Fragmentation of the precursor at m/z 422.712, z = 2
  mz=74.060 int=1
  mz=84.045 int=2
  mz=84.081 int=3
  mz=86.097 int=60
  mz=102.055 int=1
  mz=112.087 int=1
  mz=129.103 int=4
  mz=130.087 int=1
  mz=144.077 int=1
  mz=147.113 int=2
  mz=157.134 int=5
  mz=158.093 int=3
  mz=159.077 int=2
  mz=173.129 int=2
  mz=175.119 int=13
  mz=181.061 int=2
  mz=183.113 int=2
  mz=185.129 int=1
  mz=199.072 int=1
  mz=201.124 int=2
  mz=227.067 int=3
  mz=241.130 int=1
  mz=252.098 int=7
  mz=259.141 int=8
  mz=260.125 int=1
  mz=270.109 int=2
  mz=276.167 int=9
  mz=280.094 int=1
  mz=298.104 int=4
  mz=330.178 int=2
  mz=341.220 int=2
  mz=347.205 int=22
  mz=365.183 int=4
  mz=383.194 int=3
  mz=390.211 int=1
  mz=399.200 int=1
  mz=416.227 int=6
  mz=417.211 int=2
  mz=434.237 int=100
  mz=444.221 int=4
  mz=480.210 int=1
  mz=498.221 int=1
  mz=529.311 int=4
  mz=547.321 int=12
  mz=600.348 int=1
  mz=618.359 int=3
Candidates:
* (-18.01)-EDALSATR [confident]
Mods: cyclisation to pyroglutamate on the N-terminus
Elemental formula: C34H57N11O14
Monoisotopic mass: 843.4086 Da
Intensity explained: 89%
Bond coverage: 6 of 7
Fragment matches: 74.060 -> imm T; 84.045 -> a1; 86.097 -> imm L/I; 102.055 -> imm E; 112.087 -> imm R-17; 157.134 -> int(AL-28); 158.093 -> y1-17; 159.077 -> int(SA); 173.129 -> int(LS-28); 175.119 -> y1; 183.113 -> int(LS-18); 185.129 -> int(AL); 199.072 -> a2; 201.124 -> int(LS); 227.067 -> b2; 259.141 -> y2-17; 260.125 -> int(SAT); 270.109 -> a3; 276.167 -> y2; 280.094 -> b3-18; 298.104 -> b3; 330.178 -> y3-17; 347.205 -> y3; 416.227 -> y4-18; 417.211 -> y4-17; 434.237 -> y4; 480.210 -> b5-18; 498.221 -> b5; 529.311 -> y5-18; 547.321 -> y5; 600.348 -> y6-18; 618.359 -> y6

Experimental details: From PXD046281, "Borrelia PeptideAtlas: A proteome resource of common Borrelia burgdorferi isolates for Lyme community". Species sampled: Borreliella burgdorferi. Recorded for this sample: run type: fraction series; strain: B31-5A4; extract: total proteome, high pH reversed-phase fractionation; fraction: fraction 4.